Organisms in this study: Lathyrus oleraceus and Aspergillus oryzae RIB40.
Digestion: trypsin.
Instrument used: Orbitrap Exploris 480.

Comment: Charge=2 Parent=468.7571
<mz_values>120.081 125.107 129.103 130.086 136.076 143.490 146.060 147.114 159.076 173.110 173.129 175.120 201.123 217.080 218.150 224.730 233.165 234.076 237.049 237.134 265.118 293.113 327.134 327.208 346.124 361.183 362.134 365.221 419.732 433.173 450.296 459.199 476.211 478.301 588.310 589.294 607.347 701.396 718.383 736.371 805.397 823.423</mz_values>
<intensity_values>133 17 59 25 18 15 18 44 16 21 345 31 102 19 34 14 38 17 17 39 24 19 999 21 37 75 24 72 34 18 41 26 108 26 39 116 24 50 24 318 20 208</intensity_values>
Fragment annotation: 147.114 = y1 | 218.150 = y2 | 365.221 = y3 | 478.301 = y4 | 607.347 = y5 | 823.423 = y7 | 201.123 = b2 | 129.103 = y1-H2O | 130.086 = y1-NH3 | 718.383 = y6-H2O | 173.129 = a2 | 346.124 = internal SEE | 120.081 = imm. F
Candidate: LSEELFAK
Conf.: confident, 99%
PTMs: none | Molecular formula: C43H69N9O14 | Calculated mass: 935.4964 Da | Bonds covered: 7 of 7 | Source protein: Carboxypeptidase M14B (AO090120000008, Q2U717) | Residues: 252-259 | Species: Aspergillus oryzae | Order not fixed by the main ion series: none